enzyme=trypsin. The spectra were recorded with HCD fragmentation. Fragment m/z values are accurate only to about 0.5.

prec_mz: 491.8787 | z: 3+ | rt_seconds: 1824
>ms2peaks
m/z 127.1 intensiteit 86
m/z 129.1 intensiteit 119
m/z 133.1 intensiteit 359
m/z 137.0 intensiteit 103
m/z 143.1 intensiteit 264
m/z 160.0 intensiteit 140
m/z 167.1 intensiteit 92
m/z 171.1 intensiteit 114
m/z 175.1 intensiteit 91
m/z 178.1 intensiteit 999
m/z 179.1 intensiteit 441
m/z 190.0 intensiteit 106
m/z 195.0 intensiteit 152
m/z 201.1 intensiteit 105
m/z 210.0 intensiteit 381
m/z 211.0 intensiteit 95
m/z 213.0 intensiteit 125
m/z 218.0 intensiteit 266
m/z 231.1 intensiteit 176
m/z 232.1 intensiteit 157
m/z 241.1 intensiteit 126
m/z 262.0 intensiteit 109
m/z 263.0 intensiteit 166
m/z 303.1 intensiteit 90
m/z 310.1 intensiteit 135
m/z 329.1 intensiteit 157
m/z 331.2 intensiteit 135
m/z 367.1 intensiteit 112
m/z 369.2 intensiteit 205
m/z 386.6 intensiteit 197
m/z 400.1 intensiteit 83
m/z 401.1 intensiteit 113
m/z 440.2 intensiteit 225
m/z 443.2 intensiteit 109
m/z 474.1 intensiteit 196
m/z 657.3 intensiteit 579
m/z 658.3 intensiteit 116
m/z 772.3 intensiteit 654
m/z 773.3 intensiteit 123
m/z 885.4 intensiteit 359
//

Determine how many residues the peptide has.
The peptide has 13 residues.

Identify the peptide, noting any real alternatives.
1. EEC[Carbamidomethyl]GILDGC[Carbamidomethyl]AHGR: 0.99

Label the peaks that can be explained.
175.1,y(1)
232.1,y(2)
369.2,y(3)
440.2,y(4)
657.3,y(6)
329.1,y(6) 2+
772.3,y(7)
386.6,y(7) 2+
885.4,y(8)
443.2,y(8) 2+
210.0,b(3) 2+
241.1,b(2)-H2O
401.1,b(3)-H2O
231.1,a(2)
658.3,y(6) 13C
773.3,y(7) 13C